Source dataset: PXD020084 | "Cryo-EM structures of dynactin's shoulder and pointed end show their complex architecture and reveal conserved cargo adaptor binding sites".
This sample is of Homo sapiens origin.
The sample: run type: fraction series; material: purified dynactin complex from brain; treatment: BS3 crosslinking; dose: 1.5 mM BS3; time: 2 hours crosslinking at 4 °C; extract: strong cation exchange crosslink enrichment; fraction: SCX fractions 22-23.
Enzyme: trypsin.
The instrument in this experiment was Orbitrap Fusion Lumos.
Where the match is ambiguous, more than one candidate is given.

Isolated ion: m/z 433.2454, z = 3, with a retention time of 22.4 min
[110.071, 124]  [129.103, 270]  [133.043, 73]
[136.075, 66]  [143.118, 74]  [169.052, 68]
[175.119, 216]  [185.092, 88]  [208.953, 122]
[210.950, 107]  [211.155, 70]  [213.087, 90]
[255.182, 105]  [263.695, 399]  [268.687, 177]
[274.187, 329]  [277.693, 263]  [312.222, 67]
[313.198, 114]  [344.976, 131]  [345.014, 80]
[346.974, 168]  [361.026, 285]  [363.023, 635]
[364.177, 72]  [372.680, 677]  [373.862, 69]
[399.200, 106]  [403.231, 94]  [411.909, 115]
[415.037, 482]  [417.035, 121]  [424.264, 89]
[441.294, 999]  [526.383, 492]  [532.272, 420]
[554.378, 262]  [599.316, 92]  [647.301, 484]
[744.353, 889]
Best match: RVGKIPDEEVR
Certainty: secure
Modifications: none | Cleavages seen: 8 of 10 | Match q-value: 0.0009 | From protein: Endophilin-A3 (SH3GL3, Q99963) | Order not shown by the fragments: R1-G3
Fragment annotation: b4+ (441.294) | y6+ (744.353) | y6++ (372.680) | a5+ (526.383) | y5+ (647.301) | y4+ (532.272) | y2+ (274.187) | b5++ (277.693) | b5+ (554.378) | y1+ (175.119) | b5-H2O++ (268.687) | b3+ (313.198) | y3+ (403.231) | internal PD (213.087) | b4-NH3+ (424.264) | internal PD-CO (185.092)